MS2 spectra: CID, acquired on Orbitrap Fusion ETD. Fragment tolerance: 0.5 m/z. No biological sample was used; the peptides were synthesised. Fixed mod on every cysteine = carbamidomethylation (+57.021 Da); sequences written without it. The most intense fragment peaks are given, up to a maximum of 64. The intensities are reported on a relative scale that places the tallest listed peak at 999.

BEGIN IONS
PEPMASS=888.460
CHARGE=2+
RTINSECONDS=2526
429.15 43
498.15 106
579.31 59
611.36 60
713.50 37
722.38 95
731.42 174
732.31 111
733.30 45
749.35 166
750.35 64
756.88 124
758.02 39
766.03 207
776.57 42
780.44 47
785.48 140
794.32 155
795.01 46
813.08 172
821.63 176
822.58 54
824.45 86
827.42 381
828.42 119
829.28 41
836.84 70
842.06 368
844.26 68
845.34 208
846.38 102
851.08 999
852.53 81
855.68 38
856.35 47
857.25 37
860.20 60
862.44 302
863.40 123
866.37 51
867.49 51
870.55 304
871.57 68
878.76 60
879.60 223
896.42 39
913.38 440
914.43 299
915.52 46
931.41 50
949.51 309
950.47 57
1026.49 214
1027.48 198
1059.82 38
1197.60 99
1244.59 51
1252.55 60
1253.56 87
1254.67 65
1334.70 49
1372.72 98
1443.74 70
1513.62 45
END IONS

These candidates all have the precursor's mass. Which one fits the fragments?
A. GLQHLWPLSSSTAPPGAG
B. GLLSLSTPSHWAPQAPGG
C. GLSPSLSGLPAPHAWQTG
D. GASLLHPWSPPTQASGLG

Select D (GASLLHPWSPPTQASGLG). The b and y ion matches total 2 for A, 5 for B, 5 for C and 17 for D.

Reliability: 99%
Fragment annotation: 851.08 (b17++ or y17-H2O++), 827.42 (y9), 842.06 (b17-H2O++), 949.51 (b9), 862.44 (b8), 879.60 (precursor-H2O++), 766.03 (b15++), 794.32 (b16++), 863.40 (b8 iso1), 828.42 (y9 iso1), 1197.60 (y12), 1372.72 (b13), 722.38 (b14++), 824.45 (y16++), 1443.74 (b14), 860.20 (y17++), 579.31 (b6), 950.47 (b9 iso1), 1244.59 (b12), 931.41 (b9-H2O), 1334.70 (y13), 1513.62 (b15-NH3), 896.42 (y10-H2O)